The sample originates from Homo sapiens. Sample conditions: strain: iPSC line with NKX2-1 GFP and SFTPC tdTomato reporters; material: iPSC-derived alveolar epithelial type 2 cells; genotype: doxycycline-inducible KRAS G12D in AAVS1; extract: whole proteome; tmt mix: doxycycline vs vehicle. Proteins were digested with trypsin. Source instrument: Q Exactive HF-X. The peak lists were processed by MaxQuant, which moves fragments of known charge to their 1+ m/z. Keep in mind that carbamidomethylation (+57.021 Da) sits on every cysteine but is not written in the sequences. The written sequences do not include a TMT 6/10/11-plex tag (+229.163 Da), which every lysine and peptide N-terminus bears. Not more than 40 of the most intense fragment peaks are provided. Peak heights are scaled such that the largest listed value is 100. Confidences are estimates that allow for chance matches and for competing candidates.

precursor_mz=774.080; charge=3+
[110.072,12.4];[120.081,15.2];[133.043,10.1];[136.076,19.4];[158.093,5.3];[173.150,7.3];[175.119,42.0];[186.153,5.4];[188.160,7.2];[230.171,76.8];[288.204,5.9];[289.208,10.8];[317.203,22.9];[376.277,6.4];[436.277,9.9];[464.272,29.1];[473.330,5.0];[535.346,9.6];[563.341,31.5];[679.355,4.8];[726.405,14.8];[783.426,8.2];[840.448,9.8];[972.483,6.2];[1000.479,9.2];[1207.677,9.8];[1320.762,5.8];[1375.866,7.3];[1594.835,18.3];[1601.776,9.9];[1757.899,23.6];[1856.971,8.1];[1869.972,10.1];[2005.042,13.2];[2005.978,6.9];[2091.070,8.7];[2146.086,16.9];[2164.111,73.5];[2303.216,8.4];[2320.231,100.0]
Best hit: SFVYGGCLGNKNNYLR
Confidence: 99%
Chemical formula: C98[13C]8H164N26[15N]2O28S
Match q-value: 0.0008
Protein match: Kunitz-type protease inhibitor 1 (SPINT1, O43278)
Organism: Homo sapiens
Neutral mass: 2319.218 Da
Stretches of unproven order: G9-K11
Peak annotations:
| m/z | ion |
|---|---|
| 2320.231 | precursor |
| 230.171 | whole tag |
| 175.119 | y(1) |
| 563.341 | b(3) |
| 464.272 | b(2) |
| 1757.899 | y(13) |
| 317.203 | b(1) |
| 136.076 | Y immonium |
| 1594.835 | y(12) |
| 120.081 | F immonium |
| 726.405 | b(4) |
| 289.208 | a(1) |
| 1869.972 | b(13) |
| 133.043 | C(cam) immonium |
| 436.277 | a(2) |
| 840.448 | b(6) |
| 1207.677 | y(8) |
| 535.346 | a(3) |
| 1000.479 | b(7) |
| 783.426 | b(5) |
| 1856.971 | y(14) |
| 972.483 | a(7) |
| 288.204 | y(2) |
| 1320.762 | y(9) |
| 158.093 | y(1)-NH3 |
| 679.355 | y(5) |